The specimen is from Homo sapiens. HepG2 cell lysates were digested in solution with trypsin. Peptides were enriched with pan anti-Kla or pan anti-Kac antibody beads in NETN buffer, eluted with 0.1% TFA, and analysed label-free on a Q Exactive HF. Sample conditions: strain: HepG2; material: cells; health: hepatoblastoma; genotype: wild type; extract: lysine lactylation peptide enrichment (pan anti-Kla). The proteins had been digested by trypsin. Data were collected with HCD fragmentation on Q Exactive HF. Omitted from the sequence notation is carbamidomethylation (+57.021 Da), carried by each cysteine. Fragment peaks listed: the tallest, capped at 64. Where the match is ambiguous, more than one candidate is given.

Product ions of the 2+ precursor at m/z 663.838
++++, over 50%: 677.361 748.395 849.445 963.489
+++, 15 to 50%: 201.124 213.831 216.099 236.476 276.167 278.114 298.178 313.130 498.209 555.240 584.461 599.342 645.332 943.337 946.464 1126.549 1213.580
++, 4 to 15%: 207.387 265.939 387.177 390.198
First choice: LSYNTASNK(lac)TR (confidence 75%)
Precursor neutral mass: 1325.661 Da
Peak labels:
677.361  y5
748.395  y6
963.489  y8
849.445  y7
1126.549  y9
278.114  internal-YN
1213.580  y10
946.464  y8-NH3
201.124  b2
276.167  y2
216.099  internal-NT